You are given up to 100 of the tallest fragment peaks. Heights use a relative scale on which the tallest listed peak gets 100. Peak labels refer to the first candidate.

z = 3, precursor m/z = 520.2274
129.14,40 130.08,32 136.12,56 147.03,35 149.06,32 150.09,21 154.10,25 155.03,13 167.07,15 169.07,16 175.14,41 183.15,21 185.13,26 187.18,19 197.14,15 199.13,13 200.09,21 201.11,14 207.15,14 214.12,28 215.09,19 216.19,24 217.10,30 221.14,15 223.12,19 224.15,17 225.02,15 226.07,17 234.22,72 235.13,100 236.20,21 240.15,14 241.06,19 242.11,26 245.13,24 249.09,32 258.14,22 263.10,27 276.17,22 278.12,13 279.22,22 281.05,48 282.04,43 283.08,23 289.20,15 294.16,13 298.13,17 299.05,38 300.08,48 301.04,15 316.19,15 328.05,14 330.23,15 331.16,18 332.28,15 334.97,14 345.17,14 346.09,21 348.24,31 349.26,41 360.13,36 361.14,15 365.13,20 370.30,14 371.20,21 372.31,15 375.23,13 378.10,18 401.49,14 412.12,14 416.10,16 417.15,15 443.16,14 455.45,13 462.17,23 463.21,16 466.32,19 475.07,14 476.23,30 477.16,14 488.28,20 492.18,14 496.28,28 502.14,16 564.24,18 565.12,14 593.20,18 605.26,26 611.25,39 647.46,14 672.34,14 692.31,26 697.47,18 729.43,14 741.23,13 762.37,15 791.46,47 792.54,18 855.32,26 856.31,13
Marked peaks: 129.14 (y1-H2O+), 147.03 (y1+), 207.15 (a2+), 216.19 (y2-H2O+), 234.22 (y2+), 235.13 (b2+), 330.23 (b3-H2O+), 348.24 (b3+), 349.26 (y3+), 476.23 (b4+), 496.28 (y4+), 605.26 (b5+), 611.25 (y5+), 855.32 (y7+), 856.31 (y7+ M+1)
Likeliest peptide: SM(ox)IQEVDEDFDSK
Match probability: 99%
Not ruled out: none found
Modified residues: oxidation on M2
Calculated mass: 1557.6505 Da
Source protein: EF-hand domain-containing protein D2 (Efhd2, Q4FZY0)
Position in protein: 134-146
Measured neutral mass: 1557.660 Da
Order not shown by the fragments: S1-M2, D7-E8

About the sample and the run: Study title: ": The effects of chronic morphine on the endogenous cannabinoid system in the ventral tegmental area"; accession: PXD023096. The analysed material came from Rattus norvegicus. The mass spectrometer was Orbitrap Fusion Lumos. Fragment m/z values are accurate only to about 0.5.